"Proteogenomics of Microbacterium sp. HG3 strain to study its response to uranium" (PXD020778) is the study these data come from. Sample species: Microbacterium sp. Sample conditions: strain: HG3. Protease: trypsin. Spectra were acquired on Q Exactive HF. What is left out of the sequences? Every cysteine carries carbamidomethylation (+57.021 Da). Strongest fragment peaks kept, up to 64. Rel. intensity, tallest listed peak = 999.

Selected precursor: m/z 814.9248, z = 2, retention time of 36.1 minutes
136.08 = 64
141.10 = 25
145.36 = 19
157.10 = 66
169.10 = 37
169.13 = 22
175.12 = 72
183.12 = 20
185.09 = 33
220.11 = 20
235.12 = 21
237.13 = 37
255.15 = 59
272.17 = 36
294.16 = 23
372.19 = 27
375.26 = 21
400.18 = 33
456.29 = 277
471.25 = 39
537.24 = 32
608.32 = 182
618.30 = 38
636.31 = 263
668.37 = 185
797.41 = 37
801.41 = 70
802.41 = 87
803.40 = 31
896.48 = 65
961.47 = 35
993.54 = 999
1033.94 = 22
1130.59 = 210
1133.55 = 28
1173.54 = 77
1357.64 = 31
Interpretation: VGDAGVHPVEPDALPR
P(correct): 0.99
Also possible: -
Share of listed intensity explained: 82%; Bond coverage: 10 of 15; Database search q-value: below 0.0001; Precursor neutral mass: 1627.835 Da; Residues whose order the peaks leave open: V1-G2, D3-G5, P11-D12, A13-L14
Fragment ions:
y1: 175.12
y2: 272.17
y4: 456.29
y6: 668.37
y7: 797.41
y8: 896.48
y9: 993.54
y10: 1130.59
b2: 157.10
b5: 400.18
b7: 636.31
b10: 961.47
b12: 1173.54
y2-NH3: 255.15
b7-H2O: 618.30
a5: 372.19
a7: 608.32
internal HP: 235.12
internal VH: 237.13
internal GVH: 294.16